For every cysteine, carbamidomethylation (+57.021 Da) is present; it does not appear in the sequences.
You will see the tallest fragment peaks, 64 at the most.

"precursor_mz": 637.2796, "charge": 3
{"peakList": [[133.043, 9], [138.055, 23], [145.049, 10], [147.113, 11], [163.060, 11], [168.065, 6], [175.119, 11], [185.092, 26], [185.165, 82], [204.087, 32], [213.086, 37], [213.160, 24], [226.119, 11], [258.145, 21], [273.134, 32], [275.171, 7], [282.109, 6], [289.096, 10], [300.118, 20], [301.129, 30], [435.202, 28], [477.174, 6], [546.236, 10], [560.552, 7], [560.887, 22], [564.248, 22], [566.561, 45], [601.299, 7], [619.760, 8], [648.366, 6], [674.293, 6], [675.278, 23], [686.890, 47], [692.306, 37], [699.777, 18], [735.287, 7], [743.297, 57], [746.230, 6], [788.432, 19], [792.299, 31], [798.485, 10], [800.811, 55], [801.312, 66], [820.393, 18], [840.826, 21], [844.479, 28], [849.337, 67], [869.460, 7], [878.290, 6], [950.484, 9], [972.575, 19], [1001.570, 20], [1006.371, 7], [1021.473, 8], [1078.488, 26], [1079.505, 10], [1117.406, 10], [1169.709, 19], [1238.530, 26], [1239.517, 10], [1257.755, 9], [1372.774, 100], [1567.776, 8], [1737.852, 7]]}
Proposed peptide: LVPDSCCGSNKQECQK (99%)
Calculated monoisotopic mass: 1908.8128 Da | Matched intensity: 59% | Precursor neutral mass: 1908.817 Da | Order taken from the database: L1-V2, S9-N10
Ion assignments:
| m/z | ion |
|---|---|
| 185.17 | a2 |
| 849.34 | y14++ |
| 801.31 | y13++ iso1 |
| 743.30 | y12++ |
| 800.81 | y13++ |
| 566.56 | y14+++ |
| 213.09 | internal PD |
| 692.31 | y5 |
| 792.30 | y13-NH3++ |
| 435.20 | y3 |
| 1078.49 | y9 |
| 185.09 | internal PD-CO |
| 1238.53 | y10 |
| 213.16 | b2 |
| 675.28 | y5-NH3 |
| 564.25 | y4 |
| 840.83 | y14-NH3++ |
| 258.15 | y2-NH3 |
| 300.12 | internal PDS |
| 820.39 | y6 |
| 699.78 | y11++ |
| 147.11 | y1 |
| 289.10 | internal CQ |
| 546.24 | y4-H2O |
| 133.04 | imm C(cam) |
| 1021.47 | y8 |
| 619.76 | y10++ |
| 275.17 | y2 |
| 674.29 | y5-H2O |
| 282.11 | internal PDS-H2O |

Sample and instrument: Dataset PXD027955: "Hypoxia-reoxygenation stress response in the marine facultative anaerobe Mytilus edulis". The sample was sourced from Mytilus edulis. The sample: material: digestive gland mitochondria; extract: phosphoprotein enrichment; treatment: normoxic control. The peptides result from digestion with trypsin. Instrument of acquisition: Q Exactive.